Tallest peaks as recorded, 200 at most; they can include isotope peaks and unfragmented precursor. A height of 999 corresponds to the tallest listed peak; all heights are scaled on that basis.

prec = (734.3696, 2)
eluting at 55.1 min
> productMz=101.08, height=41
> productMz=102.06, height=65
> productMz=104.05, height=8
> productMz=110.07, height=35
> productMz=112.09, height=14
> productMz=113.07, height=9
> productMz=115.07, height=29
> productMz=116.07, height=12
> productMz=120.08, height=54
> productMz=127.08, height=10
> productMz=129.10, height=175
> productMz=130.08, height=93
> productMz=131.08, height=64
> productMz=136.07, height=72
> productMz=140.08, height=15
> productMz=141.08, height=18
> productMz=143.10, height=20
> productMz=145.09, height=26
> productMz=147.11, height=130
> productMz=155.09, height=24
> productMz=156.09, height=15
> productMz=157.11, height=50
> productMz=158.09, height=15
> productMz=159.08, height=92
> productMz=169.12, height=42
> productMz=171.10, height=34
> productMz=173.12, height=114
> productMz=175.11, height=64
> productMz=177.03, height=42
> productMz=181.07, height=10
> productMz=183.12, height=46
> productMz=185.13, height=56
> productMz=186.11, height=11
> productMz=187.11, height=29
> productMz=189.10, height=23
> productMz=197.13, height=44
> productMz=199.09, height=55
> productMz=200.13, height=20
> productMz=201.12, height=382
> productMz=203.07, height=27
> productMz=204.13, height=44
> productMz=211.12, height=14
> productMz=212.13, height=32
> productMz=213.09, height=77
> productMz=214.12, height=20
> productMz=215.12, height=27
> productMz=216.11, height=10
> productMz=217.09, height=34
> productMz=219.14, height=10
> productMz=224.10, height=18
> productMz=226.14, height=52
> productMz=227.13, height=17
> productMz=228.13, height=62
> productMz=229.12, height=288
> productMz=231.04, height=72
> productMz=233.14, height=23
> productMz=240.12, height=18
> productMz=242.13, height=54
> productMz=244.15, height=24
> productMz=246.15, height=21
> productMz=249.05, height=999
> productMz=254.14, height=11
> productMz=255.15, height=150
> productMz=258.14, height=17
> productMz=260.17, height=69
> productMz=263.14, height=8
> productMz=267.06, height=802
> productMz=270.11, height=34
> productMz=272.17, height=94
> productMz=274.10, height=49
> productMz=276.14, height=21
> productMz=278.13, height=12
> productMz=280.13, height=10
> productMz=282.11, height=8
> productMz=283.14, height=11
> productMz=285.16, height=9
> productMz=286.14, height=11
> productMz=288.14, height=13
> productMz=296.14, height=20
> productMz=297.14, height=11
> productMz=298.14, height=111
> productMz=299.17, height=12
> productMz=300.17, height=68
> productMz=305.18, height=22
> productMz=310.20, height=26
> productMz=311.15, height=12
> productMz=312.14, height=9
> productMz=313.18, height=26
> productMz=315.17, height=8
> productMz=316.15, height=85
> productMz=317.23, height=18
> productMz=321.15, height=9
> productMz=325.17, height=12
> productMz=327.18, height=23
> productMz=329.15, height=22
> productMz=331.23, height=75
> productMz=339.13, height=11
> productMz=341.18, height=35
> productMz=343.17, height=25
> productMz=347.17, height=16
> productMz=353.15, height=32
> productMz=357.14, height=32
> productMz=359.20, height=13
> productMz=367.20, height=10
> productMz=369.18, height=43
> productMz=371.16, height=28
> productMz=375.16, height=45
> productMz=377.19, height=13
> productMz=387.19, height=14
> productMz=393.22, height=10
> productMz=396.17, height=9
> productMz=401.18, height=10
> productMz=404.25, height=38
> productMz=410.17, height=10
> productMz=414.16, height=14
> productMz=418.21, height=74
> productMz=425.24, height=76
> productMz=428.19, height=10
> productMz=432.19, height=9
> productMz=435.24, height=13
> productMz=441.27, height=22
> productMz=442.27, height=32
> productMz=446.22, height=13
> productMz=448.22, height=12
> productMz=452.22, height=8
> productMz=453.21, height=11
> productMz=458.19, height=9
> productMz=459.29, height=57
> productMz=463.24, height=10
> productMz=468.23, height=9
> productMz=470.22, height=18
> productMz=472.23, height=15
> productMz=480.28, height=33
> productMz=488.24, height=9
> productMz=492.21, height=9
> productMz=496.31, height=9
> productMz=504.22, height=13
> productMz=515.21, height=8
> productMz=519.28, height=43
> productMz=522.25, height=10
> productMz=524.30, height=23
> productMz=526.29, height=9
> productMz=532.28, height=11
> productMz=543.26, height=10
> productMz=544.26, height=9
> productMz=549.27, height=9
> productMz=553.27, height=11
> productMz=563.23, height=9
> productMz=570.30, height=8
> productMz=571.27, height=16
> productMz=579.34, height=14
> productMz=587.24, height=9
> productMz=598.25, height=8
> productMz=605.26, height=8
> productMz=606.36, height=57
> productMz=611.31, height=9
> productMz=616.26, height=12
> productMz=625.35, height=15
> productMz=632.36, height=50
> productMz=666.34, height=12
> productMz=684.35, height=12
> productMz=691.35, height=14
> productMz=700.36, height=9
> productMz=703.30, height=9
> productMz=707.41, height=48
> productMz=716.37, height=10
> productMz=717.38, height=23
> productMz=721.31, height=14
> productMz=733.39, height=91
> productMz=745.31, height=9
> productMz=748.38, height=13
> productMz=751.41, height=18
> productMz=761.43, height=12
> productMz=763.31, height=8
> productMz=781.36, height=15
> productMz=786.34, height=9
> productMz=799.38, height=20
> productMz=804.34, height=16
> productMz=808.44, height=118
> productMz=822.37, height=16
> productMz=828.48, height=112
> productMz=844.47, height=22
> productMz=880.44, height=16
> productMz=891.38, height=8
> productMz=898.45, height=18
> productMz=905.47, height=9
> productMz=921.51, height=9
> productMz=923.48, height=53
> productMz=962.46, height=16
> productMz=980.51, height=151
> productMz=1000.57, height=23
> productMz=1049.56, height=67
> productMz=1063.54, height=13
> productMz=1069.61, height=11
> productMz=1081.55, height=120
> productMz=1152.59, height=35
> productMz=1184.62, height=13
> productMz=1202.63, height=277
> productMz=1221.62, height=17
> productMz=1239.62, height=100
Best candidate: VESATGDTTFQALK
P(correct): 99%
PTMs: none
Monoisotopic mass: 1466.7253 Da
Backbone bonds with an ion: 9 of 13
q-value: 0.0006
Neutral mass: 1466.725 Da
Order taken from the database: V1-E2, D7-T8, F10-Q11, A12-L13
Peak assignments: 147.11 [y1] | 331.23 [y3] | 606.36 [y5] | 707.41 [y6] | 923.48 [y8] | 980.51 [y9] | 1081.55 [y10] | 1152.59 [y11] | 1239.62 [y12] | 229.12 [b2] | 316.15 [b3] | 387.19 [b4] | 488.24 [b5] | 130.08 [y1-17] | 442.27 [y4-17] | 905.47 [y8-18] | 1063.54 [y10-18] | 532.28 [y10-18^2] | 1221.62 [y12-18] | 611.31 [y12-18^2] | 298.14 [b3-18] | 369.18 [b4-18] | 470.22 [b5-18] | 201.12 [a2] | 274.10 [TGD internal] | 347.17 [FQA internal] | 448.22 [TFQA internal] | 102.06 [immonium E] | 120.08 [immonium F]

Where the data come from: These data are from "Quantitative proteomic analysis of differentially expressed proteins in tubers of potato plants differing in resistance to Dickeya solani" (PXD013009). The sample material stems from Solanum tuberosum. The study compares tuber proteomes of potato cultivars and diploid Solanum hybrid clones that are highly resistant or susceptible to the soft-rot bacterium Dickeya solani. Tubers were wounded and inoculated with bacteria, mock-inoculated with water, or left intact, and sampled 8 hours later for label-free proteomics. Sample details: material: tuber tissue. Enzymatic digestion was performed using trypsin. The measurements were made on Q Exactive.